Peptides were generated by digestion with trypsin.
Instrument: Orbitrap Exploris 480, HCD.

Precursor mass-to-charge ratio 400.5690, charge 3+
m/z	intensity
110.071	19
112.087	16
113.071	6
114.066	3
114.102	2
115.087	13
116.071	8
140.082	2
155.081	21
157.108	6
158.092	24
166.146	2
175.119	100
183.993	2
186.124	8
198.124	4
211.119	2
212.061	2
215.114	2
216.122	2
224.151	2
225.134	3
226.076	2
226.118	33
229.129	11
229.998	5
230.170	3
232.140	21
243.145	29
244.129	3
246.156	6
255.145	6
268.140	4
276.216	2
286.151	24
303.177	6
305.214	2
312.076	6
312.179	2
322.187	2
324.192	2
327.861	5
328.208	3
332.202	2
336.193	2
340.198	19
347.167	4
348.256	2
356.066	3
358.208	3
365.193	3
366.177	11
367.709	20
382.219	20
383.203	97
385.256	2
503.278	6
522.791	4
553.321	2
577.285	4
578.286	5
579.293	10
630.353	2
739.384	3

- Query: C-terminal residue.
  It is arginine (R).

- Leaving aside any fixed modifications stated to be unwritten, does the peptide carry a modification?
  Yes, it bears a TMTpro tag on the N-terminus.

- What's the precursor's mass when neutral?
  It is 1198.685 Da, since (m/z − 1.00728) × 3 gives that value.

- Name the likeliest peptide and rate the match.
  [+304.2071]-RGEIQHR
Confidence: 0.90
Could also be: none

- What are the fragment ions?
  * 175.12 = y1
* 312.18 = y2
* 553.32 = y4
* 739.38 = y6
* 324.19 = b3^2+
* 157.11 = y1-H2O
* 158.09 = y1-NH3
* 630.35 = b3-NH3
* 110.07 = imm. H
* 112.09 = imm. R-NH3
* 305.21 = whole tag